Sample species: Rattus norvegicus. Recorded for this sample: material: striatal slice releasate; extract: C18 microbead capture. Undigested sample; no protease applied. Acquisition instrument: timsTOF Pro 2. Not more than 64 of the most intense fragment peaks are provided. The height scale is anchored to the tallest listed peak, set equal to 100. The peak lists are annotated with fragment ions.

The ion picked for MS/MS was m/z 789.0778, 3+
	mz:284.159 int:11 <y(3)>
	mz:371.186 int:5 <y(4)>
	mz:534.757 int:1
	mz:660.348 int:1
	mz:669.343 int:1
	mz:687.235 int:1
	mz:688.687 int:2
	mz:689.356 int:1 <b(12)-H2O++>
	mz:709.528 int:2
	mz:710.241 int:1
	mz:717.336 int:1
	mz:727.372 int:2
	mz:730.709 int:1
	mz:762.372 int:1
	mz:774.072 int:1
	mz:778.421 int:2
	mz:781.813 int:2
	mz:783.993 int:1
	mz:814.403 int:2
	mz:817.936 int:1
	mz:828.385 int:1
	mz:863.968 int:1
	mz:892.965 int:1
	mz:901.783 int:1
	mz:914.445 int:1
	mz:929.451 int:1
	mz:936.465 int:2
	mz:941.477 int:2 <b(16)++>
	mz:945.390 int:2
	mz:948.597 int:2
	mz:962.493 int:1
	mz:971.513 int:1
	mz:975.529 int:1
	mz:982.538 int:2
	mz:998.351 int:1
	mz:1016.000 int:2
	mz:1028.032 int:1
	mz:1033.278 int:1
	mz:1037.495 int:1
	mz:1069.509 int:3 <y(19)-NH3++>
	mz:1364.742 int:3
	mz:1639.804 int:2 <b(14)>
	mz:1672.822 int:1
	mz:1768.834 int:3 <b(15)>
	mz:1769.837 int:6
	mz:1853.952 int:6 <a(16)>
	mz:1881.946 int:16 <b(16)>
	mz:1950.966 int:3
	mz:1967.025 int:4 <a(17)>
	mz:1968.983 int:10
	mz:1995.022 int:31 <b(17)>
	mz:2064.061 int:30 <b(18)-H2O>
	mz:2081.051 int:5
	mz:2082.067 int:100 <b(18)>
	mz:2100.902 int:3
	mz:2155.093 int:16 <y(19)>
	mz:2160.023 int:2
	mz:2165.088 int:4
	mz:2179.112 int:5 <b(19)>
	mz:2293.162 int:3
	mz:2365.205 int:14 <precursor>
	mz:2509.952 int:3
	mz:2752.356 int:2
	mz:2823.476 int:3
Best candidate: LPPEEEDKLTRSPFEIISPPA (strong)
Elemental formula: C107H169N25O35 | Calculated monoisotopic mass: 2364.2213 Da | Precursor neutral mass: 2364.212 Da | Order not shown by the fragments: L1-P2, P3-F14, P20-A21